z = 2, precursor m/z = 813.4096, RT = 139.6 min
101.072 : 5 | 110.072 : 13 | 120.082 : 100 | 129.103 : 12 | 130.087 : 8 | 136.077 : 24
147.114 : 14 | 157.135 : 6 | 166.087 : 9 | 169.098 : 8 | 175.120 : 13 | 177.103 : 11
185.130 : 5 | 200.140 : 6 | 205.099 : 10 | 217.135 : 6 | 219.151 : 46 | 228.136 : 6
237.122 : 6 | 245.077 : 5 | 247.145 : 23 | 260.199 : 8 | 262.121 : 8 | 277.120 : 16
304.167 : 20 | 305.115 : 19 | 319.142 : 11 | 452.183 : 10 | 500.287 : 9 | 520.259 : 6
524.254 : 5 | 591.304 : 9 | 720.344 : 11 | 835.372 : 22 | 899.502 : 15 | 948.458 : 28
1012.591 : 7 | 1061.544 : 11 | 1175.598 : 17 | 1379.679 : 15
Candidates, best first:
1. VFGFNLLDESDEIK, 99%
Formula: C74H112N16O25
Calculated mass: 1624.7985 Da
Explained intensity: 69%
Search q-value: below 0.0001
Source protein: Replication protein A subunit (RFA1, Q5ACX4)
Organism: Candida albicans
Measured neutral mass: 1624.805 Da
Explained peaks: 147.11 y1, 260.20 y2, 591.30 y5, 720.34 y6, 835.37 y7, 948.46 y8, 1061.54 y9, 1175.60 y10, 1379.68 y12, 247.15 b2, 304.17 b3, 129.10 y1-H2O, 130.09 y1-NH3, 219.15 a2, 177.10 int(FG-CO), 200.14 int(NL-CO), 205.10 int(FG), 228.14 int(NL), 245.08 int(DE), 262.12 int(FN), 319.14 int(GFN), 120.08 immonium F

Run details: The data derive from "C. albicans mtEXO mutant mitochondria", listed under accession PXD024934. The biological material was derived from Candida albicans. Conditions of this sample: material: isolated mitochondria; extract: FASP trypsin digest. Proteins were proteolysed with trypsin. Mass spectrometer: LTQ Orbitrap Elite. Fragmentation method: HCD.